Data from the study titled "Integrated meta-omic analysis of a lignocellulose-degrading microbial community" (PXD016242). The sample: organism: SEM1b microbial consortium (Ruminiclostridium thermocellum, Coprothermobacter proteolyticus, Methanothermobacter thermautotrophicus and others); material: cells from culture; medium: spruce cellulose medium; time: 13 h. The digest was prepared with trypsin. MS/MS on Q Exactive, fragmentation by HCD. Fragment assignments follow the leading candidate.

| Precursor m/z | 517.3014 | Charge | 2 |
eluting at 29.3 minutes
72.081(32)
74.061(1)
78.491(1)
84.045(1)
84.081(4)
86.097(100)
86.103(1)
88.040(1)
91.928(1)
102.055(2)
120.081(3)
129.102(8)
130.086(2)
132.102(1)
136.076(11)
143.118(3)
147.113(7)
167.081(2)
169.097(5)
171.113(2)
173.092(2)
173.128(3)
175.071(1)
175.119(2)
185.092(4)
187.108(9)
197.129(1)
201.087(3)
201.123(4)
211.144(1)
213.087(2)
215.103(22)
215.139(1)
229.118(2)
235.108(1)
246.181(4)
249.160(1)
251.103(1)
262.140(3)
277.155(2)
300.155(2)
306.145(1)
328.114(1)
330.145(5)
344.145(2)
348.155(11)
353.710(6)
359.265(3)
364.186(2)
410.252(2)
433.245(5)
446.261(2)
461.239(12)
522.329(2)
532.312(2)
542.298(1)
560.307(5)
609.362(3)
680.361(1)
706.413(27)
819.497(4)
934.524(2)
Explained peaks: 147.113 is y1 +K | 246.181 is y2 +V | 359.265 is y3 +L | 522.329 is y4 +Y | 609.362 is y5 +S | 706.413 is y6 +P | 353.710 is y6(2+) | 819.497 is y7 +I | 410.252 is y7(2+) | 934.524 is y8 +D | 215.103 is b2 +VD | 129.102 is y1-H2O | 130.086 is y1-NH3 | 187.108 is a2 | 167.081 is int(PS-H2O) | 185.092 is int(PS) | 201.123 is int(DI-CO) | 211.144 is int(IP) | 229.118 is int(DI) | 249.160 is int(YL-CO) | 251.103 is int(SY) | 277.155 is int(YL) | 330.145 is int(PSY-H2O) | 348.155 is int(PSY) | 364.186 is int(SYL) | 461.239 is int(IPSY) | 560.307 is int(PSYLV) | 72.081 is immonium V | 84.081 is immonium K-NH3 | 86.097 is immonium L/I | 88.040 is immonium D | 136.076 is immonium Y
Candidates: {"VDIPSYLVK": "99%"}
Calculated monoisotopic mass: 1032.5855 Da
Precursor error: +2.6 ppm
Matched intensity: 83%
Cleavages seen: 8 of 8
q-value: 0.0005
Precursor neutral mass: 1032.588 Da
Order not shown by the fragments: none